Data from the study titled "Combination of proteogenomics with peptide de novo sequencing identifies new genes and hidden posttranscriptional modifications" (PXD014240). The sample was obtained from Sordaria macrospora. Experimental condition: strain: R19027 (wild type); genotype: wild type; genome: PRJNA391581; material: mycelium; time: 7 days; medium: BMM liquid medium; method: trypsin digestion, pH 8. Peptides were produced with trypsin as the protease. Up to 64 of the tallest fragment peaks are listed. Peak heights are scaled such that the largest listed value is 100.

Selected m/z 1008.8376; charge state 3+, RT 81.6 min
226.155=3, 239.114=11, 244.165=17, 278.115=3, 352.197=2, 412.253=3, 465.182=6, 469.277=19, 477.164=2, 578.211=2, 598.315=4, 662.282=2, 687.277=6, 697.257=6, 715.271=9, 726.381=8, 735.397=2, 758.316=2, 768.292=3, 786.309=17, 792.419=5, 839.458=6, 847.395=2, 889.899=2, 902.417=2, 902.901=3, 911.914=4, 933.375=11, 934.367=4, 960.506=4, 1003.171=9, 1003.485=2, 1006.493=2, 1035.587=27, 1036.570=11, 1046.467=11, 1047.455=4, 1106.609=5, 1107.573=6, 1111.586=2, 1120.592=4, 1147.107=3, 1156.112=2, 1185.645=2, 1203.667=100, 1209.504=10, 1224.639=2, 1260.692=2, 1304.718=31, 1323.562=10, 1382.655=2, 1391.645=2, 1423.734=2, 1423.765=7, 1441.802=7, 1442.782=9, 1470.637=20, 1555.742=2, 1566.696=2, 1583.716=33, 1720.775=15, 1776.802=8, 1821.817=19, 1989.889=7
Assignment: TMEDTHAFLYNFLHTPAPVLGAEGPAPK (0.99)
Modifications: none; Formula: C139H206N34O40S; Bond coverage: 20 of 27; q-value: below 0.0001; Source protein: PPM-type phosphatase domain-containing protein (SMACR_12795, A0A8S8ZX56); Residues the ladder does not order: T1-D4, P18-V19, G21-A22, P25-A26, P27-K28
Peak identities: 226.155 y2-H2O, 239.114 int(TH), 244.165 y2, 278.115 int(YN), 352.197 int(LHT), 412.253 y4, 469.277 y5, 477.164 b4, 578.211 b5, 598.315 y6, 662.282 b11++, 687.277 a6, 697.257 b6-H2O, 715.271 b6, 726.381 y8, 758.316 a7, 768.292 b7-H2O, 786.309 b7, 839.458 y9, 902.417 b15-H2O++, 902.901 b15-NH3++, 933.375 b8, 1003.171 parent-NH3+++, 1035.587 y11, 1046.467 b9, 1106.609 y12, 1111.586 y21-NH3++, 1147.107 y22-NH3++, 1185.645 y13-H2O, 1203.667 y13, 1209.504 b10, 1304.718 y14, 1323.562 b11, 1382.655 b26-NH3++, 1423.765 y15-H2O, 1441.802 y15, 1470.637 b12, 1566.696 b13-NH3, 1583.716 b13, 1720.775 b14, 1821.817 b15, 1989.889 b17